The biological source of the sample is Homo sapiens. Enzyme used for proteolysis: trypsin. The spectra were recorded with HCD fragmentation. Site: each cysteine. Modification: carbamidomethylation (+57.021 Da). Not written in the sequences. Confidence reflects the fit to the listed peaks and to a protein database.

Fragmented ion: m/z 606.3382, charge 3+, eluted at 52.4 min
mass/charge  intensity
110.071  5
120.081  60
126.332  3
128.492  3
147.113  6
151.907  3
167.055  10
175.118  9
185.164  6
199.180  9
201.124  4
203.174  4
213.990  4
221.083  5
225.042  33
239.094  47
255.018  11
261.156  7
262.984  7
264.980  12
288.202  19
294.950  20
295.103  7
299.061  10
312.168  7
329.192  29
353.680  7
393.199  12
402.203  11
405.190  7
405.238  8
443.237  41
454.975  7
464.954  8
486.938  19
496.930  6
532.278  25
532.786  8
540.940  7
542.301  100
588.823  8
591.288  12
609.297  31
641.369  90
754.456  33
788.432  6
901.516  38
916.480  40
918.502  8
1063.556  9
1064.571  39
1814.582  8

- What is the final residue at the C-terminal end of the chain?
  R, arginine.

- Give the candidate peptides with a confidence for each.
  TTHPATPPIFLVVNPGR (very high)

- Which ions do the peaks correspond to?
  y1+	175.118
y3+	329.192
y4+	443.237
y5+	542.301
y6+	641.369
y7+	754.456
y8+	901.516
b6+	609.297
b7++	353.680
b8++	402.203
b9+	916.480
b10+	1063.556
b10++	532.278
b11++	588.823
b6-H2O+	591.288
b8-H2O++	393.199
a3+	312.168
internal-IF	261.156
Imm-H	110.071
Imm-F	120.081

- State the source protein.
  CMRF35-like molecule 2 (CD300E, Q496F6), residues 137 to 153.

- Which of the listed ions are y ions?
  y1, y3, y4, y5, y6, y7 and y8.

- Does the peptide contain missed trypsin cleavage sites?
  None present.